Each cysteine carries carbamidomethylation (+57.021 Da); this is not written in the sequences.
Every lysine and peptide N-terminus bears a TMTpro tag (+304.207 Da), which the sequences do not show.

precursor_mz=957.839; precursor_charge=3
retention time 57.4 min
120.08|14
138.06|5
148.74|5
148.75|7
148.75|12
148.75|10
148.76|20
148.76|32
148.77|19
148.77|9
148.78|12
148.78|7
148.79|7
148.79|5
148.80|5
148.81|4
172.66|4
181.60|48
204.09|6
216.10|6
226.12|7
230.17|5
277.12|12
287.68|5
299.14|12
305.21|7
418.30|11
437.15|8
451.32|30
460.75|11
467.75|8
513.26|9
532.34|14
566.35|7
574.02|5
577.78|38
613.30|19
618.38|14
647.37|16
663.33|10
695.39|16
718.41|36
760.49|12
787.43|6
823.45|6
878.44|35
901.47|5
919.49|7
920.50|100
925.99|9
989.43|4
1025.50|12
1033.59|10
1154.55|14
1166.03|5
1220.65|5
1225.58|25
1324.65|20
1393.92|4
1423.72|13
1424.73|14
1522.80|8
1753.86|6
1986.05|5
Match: INN(deam)ACFEAVVVTNTIPQEDK
ID confidence: probable
PTMs: deamidation on N3
Molecular formula: C113[13C]14H205N27[15N]4O41S
Monoisotopic mass: 2870.4981 Da
Intensity explained: 52%
Cleavages seen: 17 of 19
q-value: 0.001
Stretches of unproven order: T12-T14
Ion assignments: 120.08 [imm. F], 216.10 [internal-TN], 226.12 [internal-PQ], 277.12 [internal-FE], 305.21 [tag ion], 418.30 [b1+], 437.15 [internal-CFE], 451.32 [y1+], 460.75 [y5++], 532.34 [b2+], 566.35 [y2+], 647.37 [b3+], 695.39 [y3+], 718.41 [b4+], 823.45 [y4+], 878.44 [b5+], 920.50 [y5+], 1025.50 [b6+], 1033.59 [y6+], 1154.55 [b7+], 1225.58 [b8+], 1324.65 [b9+], 1423.72 [b10+], 1424.73 [b10+ M+1], 1522.80 [b11+]

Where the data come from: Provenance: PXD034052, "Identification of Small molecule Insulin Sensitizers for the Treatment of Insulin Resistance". The sample under study is from Mus musculus. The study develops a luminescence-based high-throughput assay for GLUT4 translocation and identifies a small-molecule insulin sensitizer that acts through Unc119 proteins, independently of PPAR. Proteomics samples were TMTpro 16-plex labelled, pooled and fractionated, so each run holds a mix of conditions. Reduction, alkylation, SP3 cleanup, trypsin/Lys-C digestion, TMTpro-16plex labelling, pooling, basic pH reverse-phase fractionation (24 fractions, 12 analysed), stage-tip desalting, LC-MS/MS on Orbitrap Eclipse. For digestion, trypsin was used. Fragmentation by HCD; spectra measured on Orbitrap Eclipse.